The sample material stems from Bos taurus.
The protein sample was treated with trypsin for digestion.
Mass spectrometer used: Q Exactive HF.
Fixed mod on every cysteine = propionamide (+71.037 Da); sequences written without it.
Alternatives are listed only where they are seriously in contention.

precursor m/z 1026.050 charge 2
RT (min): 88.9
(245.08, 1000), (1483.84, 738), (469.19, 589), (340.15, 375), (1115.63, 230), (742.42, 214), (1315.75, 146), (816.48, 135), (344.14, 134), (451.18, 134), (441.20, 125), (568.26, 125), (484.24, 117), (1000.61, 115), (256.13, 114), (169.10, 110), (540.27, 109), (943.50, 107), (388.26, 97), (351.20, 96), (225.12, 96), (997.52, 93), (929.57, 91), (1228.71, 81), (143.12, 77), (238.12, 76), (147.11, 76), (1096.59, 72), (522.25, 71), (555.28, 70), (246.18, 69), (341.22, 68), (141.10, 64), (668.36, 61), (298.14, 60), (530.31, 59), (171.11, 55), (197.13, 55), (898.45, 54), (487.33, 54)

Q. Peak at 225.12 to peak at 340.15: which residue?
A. Gap of 115.03 observed, consistent with residue mass 115.03 for aspartate (D).

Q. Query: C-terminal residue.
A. Lysine (K).

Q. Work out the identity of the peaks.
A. 147.11 = y1 | 246.18 = y2 | 388.26 = y4 | 487.33 = y5 | 816.48 = y8 | 929.57 = y9 | 1000.61 = y10 | 1115.63 = y11 | 1228.71 = y12 | 1315.75 = y13 | 1483.84 = y15 | 742.42 = y15²⁺ | 225.12 = b2 | 340.15 = b3 | 469.19 = b4 | 568.26 = b5 | 451.18 = b4-H2O | 197.13 = a2 | 441.20 = a4 | 540.27 = a5 | 141.10 = internal PA-CO | 143.12 = internal VA-CO | 169.10 = internal PA | 171.11 = internal VA | 238.12 = internal PAS-H2O | 245.08 = internal DE | 256.13 = internal PAS | 341.22 = internal VVAA | 344.14 = internal DEV | 484.24 = internal PASID | 555.28 = internal PASIDA

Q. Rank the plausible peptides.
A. (pyro)-QLDEVPASIDALTEVVAAVK (prob. 99%)

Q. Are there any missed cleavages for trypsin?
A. None.